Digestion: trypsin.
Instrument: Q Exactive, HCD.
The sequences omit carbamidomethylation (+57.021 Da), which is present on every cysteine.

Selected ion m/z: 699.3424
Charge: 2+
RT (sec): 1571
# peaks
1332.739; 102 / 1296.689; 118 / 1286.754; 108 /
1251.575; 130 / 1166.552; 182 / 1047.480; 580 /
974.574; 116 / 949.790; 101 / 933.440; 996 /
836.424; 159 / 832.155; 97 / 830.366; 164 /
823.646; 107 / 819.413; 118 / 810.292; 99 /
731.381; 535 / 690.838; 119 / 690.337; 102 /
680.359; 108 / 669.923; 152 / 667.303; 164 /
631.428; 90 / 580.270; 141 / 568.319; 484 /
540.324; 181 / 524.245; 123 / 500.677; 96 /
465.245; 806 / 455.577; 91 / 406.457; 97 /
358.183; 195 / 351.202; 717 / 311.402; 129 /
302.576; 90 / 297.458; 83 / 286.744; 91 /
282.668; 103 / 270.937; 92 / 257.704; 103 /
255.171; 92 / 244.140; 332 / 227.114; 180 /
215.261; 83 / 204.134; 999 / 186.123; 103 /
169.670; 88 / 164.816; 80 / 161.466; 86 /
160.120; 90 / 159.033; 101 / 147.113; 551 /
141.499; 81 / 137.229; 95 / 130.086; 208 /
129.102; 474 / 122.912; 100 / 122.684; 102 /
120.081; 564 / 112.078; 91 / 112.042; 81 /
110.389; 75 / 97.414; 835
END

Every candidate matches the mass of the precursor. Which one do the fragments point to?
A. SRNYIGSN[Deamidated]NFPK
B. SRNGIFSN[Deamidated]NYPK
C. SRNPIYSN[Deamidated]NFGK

SRNPIYSN[Deamidated]NFGK, labeled C.

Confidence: 95%
Peak identities: 204.134 [y2], 933.440 [b8], 465.245 [y4], 351.202 [y3], 1047.480 [b9], 120.081 [imm F], 147.113 [y1], 731.381 [b6], 568.319 [b5], 129.102 [y1-H2O], 244.140 [b2], 130.086 [y1-NH3], 358.183 [b3], 540.324 [a5], 227.114 [b2-NH3], 830.366 [y7], 667.303 [y6], 580.270 [y5], 1251.575 [b11], 524.245 [b9 2+], 690.838 [precursor-H2O 2+ isotope], 186.123 [y2-H2O], 690.337 [precursor-H2O 2+]